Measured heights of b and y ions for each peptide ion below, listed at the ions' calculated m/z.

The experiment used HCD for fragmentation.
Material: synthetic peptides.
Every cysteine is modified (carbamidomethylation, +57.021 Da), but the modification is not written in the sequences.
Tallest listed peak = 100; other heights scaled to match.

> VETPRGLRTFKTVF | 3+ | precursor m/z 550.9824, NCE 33
166.0863 100 y1
229.1183 25 b2
265.1547 24 y2
330.1660 2 b3
455.2669 5 b8^2
506.3029 3 y8^2
579.3250 5 b10^2
641.3657 3 y5
643.3724 87 b11^2
661.3906 5 y11^2
693.8962 57 b12^2
711.9144 14 y12^2
743.4304 41 b13^2
753.4254 6 b7
776.4357 15 y13^2

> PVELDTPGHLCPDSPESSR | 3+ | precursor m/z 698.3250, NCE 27
175.1190 4 y1
197.1284 56 b2
262.1510 1 y2
326.1711 40 b3
349.1830 4 y3
437.6987 7 y8^2
439.2551 12 b4
473.7351 22 b9^2
517.7140 5 y9^2
530.2771 11 b10^2
554.2820 11 b5
574.2560 1 y10^2
575.2784 7 y5
610.2924 19 b11^2
642.7855 6 y11^2
655.3297 6 b6
662.3104 20 y6
671.2962 2 y12^2
716.3323 3 b13^2
719.8226 42 y13^2
759.8483 1 b14^2
770.3464 35 y14^2
777.3373 3 y7
809.4039 2 b8
827.8599 33 y15^2
874.3901 42 y8
884.4020 40 y16^2
946.4629 4 b9
948.9233 100 y17^2
998.4575 24 y18^2
1034.4208 22 y9
1147.5048 9 y10
1438.6379 2 y13

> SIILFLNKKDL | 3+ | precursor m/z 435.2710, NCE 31
132.1019 16 y1
201.1234 58 b2
247.1288 13 y2
375.2238 27 y3
439.2607 72 y7^2
495.8028 68 y8^2
503.3188 44 y4
552.3448 23 y9^2
617.3617 56 y5
730.4457 60 y6
877.5142 100 y7
990.5983 17 y8

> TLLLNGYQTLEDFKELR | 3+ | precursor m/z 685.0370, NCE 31
175.1190 14 y1
215.1390 100 b2
288.2030 16 y2
328.2231 39 b3
346.7081 3 y5^2
417.2456 11 y3
441.3072 3 b4
525.2849 2 y8^2
545.3406 6 y4
575.8088 9 y9^2
639.8381 10 y10^2
692.4090 15 y5
721.3698 17 y11^2
749.8804 34 y12^2
806.9019 77 y13^2
863.4440 65 y14^2
919.9860 58 y15^2
936.4785 22 y7
1049.5626 17 y8
1150.6102 26 y9
1278.6688 16 y10
1441.7322 3 y11
1498.7537 5 y12

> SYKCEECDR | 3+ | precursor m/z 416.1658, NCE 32
175.1190 74 y1
225.5919 2 y3^2
251.1026 6 b2
290.1459 23 y2
434.6498 3 y6^2
450.1765 85 y3
498.6973 50 y7^2
539.2283 10 b4
579.2191 38 y4
580.2290 12 y8^2
668.2708 6 b5
708.2617 38 y5
868.2924 100 y6

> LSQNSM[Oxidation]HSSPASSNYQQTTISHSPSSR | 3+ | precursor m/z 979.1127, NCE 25
175.1190 6 y1
379.1830 12 y7^2
435.7250 6 y8^2
443.2249 7 b4
446.2358 54 y4
486.2489 10 y9^2
530.2569 6 b5
533.2678 55 y5
536.7727 14 y10^2
600.8020 17 y11^2
664.8313 13 y12^2
670.3267 23 y6
722.8097 11 b14^2
746.3630 14 y13^2
757.3588 71 y7
803.3844 11 y14^2
804.3414 18 b15^2
814.3512 17 b7
846.9005 6 y15^2
868.3707 15 b16^2
870.4428 33 y8
890.4164 15 y16^2
901.3832 20 b8
932.4000 17 b17^2
971.4905 31 y9
974.4614 100 y18^2
982.9238 9 b18^2
988.4153 25 b9
1017.9774 24 y19^2
1033.4476 7 b19^2
1061.4934 33 y20^2
1072.5382 43 y10
1130.0228 27 y21^2
1156.5051 12 b11
1200.5967 21 y11
1202.0352 13 b22^2
1203.5405 9 y22^2
1243.5372 7 b12
1245.5511 22 b23^2
1247.0566 7 y23^2
1328.6553 16 y12
1444.6122 8 b14
1735.7340 5 b16

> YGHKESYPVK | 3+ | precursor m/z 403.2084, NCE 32
147.1128 100 y1
172.1206 10 y3^2
221.0921 16 b2
246.1812 39 y2
343.2340 89 y3
358.1510 23 b3
486.2459 15 b4
494.2665 30 y8^2
522.7773 47 y9^2
722.3719 22 y6
850.4669 26 y7

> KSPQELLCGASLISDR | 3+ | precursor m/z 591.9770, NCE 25
175.1190 9 y1
216.1343 4 b2
221.1264 2 b4^2
245.6346 3 y4^2
290.1459 5 y2
302.1767 5 y5^2
342.1898 8 b6^2
345.6927 7 y6^2
377.1779 50 y3
381.2112 1 y7^2
398.7318 10 b7^2
441.2456 5 b4
478.7471 10 b8^2
489.7373 27 y9^2
490.2620 100 y4
507.2579 13 b9^2
542.7764 14 b10^2
546.2793 6 y10^2
570.2882 15 b5
603.3461 40 y5
642.8345 6 b12^2
683.3723 41 b6
690.3781 77 y6
699.3765 3 b13^2
731.3719 10 y13^2
742.8925 2 b14^2
761.4152 14 y7
779.8983 6 y14^2
796.4564 41 b7
818.4366 54 y8
956.4870 12 b8
978.4673 31 y9
1013.5084 13 b9
1084.5455 12 b10
1091.5514 4 y10
1171.5776 9 b11
1284.6616 4 b12

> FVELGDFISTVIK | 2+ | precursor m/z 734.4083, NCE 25
147.1128 9 y1
247.1441 76 b2
260.1969 7 y2
359.2653 4 y3
376.1867 74 b3
460.3130 6 y4
489.2708 20 b4
490.2766 5 y9^2
546.2922 6 b5
546.8186 2 y10^2
547.3450 26 y5
611.3399 16 y11^2
660.4291 15 y6
660.8741 6 y12^2
661.3192 3 b6
807.4974 13 y7
808.3876 4 b7
921.4716 4 b8
922.5244 21 y8
979.5459 100 y9
1092.6299 49 y10
1221.6725 72 y11
1320.7410 3 y12

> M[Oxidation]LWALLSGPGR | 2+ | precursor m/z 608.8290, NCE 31
175.1190 30 y1
261.1267 18 b2
329.1932 13 y3
386.2146 41 y4
447.2061 34 b3
473.2467 69 y5
518.2432 16 b4
586.3307 70 y6
631.3272 6 b5
699.4148 75 y7
770.4519 100 y8
956.5312 54 y9